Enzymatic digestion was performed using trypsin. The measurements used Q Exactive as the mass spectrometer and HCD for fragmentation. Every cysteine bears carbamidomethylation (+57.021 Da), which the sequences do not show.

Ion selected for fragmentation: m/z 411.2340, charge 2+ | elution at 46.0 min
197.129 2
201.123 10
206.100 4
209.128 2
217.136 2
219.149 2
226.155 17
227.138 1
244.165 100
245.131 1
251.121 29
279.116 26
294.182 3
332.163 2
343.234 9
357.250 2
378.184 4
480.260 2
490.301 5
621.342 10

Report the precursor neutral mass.
820.453 Da = 2 × (m/z − 1.00728).

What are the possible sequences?
SIMFVPK (confidence 0.99)

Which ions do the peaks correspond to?
197.129 is internal VP | 201.123 is b2 | 217.136 is internal IM-28 | 226.155 is y2-18 | 227.138 is y2-17 | 244.165 is y2 | 245.131 is internal IM | 251.121 is internal MF-28 | 279.116 is internal MF | 332.163 is b3 | 343.234 is y3 | 378.184 is internal MFV | 490.301 is y4 | 621.342 is y5